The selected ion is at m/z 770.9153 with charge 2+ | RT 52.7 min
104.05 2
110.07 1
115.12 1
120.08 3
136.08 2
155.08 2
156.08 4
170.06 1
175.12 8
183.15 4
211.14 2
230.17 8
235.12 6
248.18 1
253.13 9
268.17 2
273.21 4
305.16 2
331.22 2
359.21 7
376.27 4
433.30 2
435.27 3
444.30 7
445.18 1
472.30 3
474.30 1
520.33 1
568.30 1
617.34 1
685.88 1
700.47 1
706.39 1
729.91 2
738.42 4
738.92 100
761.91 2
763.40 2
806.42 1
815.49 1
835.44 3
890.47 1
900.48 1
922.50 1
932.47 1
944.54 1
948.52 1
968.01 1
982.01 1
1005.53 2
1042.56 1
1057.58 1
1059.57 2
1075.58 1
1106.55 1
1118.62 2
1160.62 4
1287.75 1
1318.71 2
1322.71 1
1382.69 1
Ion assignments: precursor-CH4SO++ at 738.92, y1 at 175.12, tag ion at 230.17, a2 at 444.30, b1 at 359.21, y3 at 435.27, imm(F) at 120.08, b2 at 472.30, a1 at 331.22, precursor-H2O++ at 761.91, y9-CH4SO at 1005.53, y2-NH3 at 305.16, y10-CH4SO at 1118.62, imm(M) at 104.05, b8 at 1106.55, b8-CH4SO at 1042.56, y8 at 922.50
Match: (+229.16)-EIM(+15.99)SALSEIFR (confidence 99%)
Modified residues: a TMT 6/10/11-plex tag on the N-terminus and oxidation on M3
Calculated mass: 1539.8170 Da
Error: -0.6 ppm
Intensity explained: 63%
Bond coverage: 5 of 10

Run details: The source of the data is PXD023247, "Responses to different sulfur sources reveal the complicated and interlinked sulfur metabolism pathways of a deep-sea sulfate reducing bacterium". Sample species: Oceanidesulfovibrio marinus. Recorded for this sample: run type: fraction series; strain: CS1; material: cells. The protease here was trypsin. Spectra were recorded on Q Exactive Plus using HCD fragmentation.